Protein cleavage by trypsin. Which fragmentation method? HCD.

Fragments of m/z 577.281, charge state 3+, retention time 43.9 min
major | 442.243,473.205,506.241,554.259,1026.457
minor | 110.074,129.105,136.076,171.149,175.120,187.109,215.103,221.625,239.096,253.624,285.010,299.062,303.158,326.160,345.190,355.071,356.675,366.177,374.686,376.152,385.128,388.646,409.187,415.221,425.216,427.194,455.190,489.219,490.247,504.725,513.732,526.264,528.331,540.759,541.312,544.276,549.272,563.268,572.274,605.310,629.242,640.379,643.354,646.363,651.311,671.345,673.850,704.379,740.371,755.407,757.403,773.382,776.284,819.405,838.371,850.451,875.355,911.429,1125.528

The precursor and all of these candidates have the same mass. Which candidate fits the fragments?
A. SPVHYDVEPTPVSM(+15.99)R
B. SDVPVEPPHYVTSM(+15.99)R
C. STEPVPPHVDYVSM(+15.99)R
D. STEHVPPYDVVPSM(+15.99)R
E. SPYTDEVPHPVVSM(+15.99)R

Answer D: STEHVPPYDVVPSM(+15.99)R. The counts of b and y ions that match are 7 for A, 2 for B, 2 for C, 18 for D and 6 for E.

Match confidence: 0.99
Annotated peaks:
506.24  y4
442.24  y4-CH4SO
1026.46  b9
554.26  b5
473.21  int. PPYD
1125.53  b10
253.62  y4^2+
513.73  b9^2+
605.31  y5
572.27  int. PPYDV
541.31  y5-CH4SO
651.31  b6
455.19  b4
819.41  y7
376.15  int. PYD
110.07  immonium H
526.26  a5
409.19  y3
704.38  y6
374.69  b7^2+
755.41  y7-CH4SO
326.16  b6^2+
175.12  y1
563.27  b10^2+
221.63  y4-CH4SO^2+
671.35  int. PPYDVV
640.38  y6-CH4SO
136.08  immonium Y
187.11  int. DV-CO
345.19  y3-CH4SO
303.16  y5^2+
504.73  b9-H2O^2+
489.22  y4-NH3
911.43  b8
215.10  int. DV
366.18  int. EHV
427.19  a4